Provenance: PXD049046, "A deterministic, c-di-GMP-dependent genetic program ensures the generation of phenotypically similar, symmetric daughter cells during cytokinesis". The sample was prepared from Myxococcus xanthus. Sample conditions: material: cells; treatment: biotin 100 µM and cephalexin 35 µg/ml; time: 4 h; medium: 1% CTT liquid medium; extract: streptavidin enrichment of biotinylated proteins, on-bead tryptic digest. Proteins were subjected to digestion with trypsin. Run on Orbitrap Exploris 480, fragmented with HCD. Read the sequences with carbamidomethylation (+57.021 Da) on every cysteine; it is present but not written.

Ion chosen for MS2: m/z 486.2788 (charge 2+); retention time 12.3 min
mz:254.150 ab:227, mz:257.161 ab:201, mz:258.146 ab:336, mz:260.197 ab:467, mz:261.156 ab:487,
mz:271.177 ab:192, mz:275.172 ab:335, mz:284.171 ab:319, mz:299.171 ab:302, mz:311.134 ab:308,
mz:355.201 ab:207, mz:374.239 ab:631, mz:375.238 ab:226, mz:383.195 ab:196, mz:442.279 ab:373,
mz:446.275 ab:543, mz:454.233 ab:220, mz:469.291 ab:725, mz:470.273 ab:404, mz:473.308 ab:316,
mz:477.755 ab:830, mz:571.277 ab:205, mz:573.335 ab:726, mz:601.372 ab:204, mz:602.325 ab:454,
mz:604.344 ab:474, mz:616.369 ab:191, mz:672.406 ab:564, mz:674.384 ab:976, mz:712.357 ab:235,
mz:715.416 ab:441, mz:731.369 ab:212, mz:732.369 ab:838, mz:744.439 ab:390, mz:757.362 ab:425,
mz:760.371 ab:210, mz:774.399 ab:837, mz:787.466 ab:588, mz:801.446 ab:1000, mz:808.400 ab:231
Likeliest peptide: GIEAQVVQK
Probability correct: 99%
PTMs: none
Theoretical neutral mass: 970.5447 Da
Error: -1.7 ppm
Matched intensity: 21%
Bond coverage: 6 of 8
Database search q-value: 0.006
Protein match: Carbamoyl phosphate synthase large chain (carB, Q1D6Y8)
Position in protein: 986-994
Organism: Myxococcus xanthus
Precursor neutral mass: 970.543 Da
Fragment assignments: 257.161 = y2-H2O+ | 258.146 = y2-NH3+ | 275.172 = y2+ | 374.239 = y3+ | 473.308 = y4+ | 601.372 = y5+ | 672.406 = y6+ | 801.446 = y7+
Probable second peptide in the scan: YGM(+15.99)GTAISR/2 at m/z 486.23, with 375.238 = y3+ | 446.275 = y4+ | 604.344 = y6+ | 808.400 = y8+